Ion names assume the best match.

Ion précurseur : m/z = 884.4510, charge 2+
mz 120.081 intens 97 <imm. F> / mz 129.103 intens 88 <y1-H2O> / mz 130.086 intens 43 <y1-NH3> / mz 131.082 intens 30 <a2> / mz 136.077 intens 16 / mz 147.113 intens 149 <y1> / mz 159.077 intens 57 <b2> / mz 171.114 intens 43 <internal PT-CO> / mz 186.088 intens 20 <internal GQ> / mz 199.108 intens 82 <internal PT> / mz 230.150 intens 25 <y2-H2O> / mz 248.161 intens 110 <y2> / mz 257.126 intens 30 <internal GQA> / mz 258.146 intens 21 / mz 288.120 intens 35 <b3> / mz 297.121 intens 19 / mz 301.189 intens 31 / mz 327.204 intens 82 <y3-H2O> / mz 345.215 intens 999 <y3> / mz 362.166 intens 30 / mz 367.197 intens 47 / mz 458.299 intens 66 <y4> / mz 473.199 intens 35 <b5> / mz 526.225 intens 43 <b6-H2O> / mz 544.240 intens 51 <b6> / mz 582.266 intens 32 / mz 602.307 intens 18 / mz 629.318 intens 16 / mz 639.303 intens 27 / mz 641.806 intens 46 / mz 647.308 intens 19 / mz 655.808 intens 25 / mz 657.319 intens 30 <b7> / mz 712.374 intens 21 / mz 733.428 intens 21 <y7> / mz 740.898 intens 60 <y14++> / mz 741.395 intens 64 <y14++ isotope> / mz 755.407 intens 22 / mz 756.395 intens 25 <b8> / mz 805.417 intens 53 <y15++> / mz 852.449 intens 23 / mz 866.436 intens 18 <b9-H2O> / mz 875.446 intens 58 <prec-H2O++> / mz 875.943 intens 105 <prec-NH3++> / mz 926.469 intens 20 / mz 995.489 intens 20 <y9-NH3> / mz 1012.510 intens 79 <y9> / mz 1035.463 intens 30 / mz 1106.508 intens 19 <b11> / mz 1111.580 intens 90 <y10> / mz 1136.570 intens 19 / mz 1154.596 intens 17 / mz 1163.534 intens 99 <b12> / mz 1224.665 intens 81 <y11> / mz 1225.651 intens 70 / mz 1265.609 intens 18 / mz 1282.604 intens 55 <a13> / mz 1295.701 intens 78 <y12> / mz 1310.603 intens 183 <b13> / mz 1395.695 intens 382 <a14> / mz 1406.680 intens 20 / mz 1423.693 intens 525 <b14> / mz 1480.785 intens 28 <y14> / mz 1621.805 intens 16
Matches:
* SAEGQALVQEAGFIPTK with a sodium ion in place of a proton (+21.982 Da) (unlocalised) | 0.90
Protein match: Phosphate-binding protein (pstS, Q728X5)
Residues: 254-270

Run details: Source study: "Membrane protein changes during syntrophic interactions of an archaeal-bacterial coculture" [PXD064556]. Species listed for the study: Nitratidesulfovibrio vulgaris str. Hildenborough and Methanococcus maripaludis S2. Sample conditions: material: whole cells; medium: CCMA medium, anaerobic, 37 °C; time: stationary phase. Protein cleavage by trypsin. Recorded with HCD fragmentation (instrument: Orbitrap Exploris 480).